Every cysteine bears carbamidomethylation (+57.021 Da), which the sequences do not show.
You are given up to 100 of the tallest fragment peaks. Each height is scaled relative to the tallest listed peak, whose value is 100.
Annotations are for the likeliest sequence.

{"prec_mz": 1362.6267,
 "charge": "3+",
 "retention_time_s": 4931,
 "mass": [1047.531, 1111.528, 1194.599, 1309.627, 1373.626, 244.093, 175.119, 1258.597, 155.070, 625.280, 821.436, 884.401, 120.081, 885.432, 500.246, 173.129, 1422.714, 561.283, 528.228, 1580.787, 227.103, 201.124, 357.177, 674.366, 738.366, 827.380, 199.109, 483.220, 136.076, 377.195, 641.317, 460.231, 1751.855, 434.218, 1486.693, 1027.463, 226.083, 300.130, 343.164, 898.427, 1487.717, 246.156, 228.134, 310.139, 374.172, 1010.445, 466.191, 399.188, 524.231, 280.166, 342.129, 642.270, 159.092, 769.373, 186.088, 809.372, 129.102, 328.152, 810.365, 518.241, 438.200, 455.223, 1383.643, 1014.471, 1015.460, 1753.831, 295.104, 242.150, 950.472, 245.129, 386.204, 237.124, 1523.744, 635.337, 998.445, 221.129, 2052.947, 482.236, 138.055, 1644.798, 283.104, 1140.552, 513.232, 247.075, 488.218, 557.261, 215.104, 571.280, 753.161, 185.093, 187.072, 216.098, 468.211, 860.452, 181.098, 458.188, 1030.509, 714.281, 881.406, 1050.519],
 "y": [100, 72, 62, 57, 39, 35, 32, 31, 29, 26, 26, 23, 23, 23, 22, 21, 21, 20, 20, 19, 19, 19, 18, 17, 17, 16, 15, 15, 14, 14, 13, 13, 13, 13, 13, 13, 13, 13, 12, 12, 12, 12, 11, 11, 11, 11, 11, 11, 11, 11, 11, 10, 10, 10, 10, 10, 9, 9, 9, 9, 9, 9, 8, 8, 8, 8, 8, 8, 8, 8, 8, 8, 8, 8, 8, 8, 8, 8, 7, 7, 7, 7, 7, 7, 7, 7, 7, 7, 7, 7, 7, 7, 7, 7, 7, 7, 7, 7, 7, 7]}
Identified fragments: y9-CH4SO 1047.531, y9 1111.528, y10-CH4SO 1194.599, y11-CH4SO 1309.627, y11 1373.626, int ADG 244.093, y1 175.119, y10 1258.597, y5 625.280, y7-CH4SO 821.436, imm. F 120.081, y7 885.432, b5 500.246, a2 173.129, y12-CH4SO 1422.714, y5-CH4SO 561.283, int PTEAE 528.228, y14-CH4SO 1580.787, b2 201.124, int LQD 357.177, y6-CH4SO 674.366, y6 738.366, b5-NH3 483.220, y3 377.195, int PTEAEL 641.317, y4-CH4SO 460.231, y16-CH4SO 1751.855, y7-H2O^2+ 434.218, b10 1027.463, int GQN 300.130, int NEV 343.164, b9 898.427, y2 246.156, int PTE-H2O 310.139, int FPE 374.172, b10-NH3 1010.445, int PTEA 399.188, y4 524.231, b8-H2O 809.372, int PTE 328.152, b8-NH3 810.365, b13 1383.643, y8 1014.471, y8-CH4SO 950.472, b4 386.204, y19-CH4SO 2052.947, b5-H2O 482.236, b11 1140.552, int LQDM 488.218, int NEVD 458.188, b9-NH3 881.406
Potential peptides:
* SLGQNPTEAELQDMINEVDADGNGTIDFPEFLTM(ox)MAR (probable, 90%)
* SLGQNPTEAELQDMINEVDADGNGTIDFPEFLTMM(ox)AR (outside chance, 5%)
Same sequence; the site is what is uncertain.
PTMs: oxidation on M34
Theoretical neutral mass: 4084.8340 Da
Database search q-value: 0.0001
Source protein: Calmodulin-1 (CALM1, P0DP23)

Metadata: The sample is from Homo sapiens. Sample conditions: strain: MDA-MB-468; material: cell lysate; extract: anti-Flag immunopurification, on-bead digest. The protein sample was treated with trypsin for digestion. Run on Q Exactive Plus, fragmented with HCD.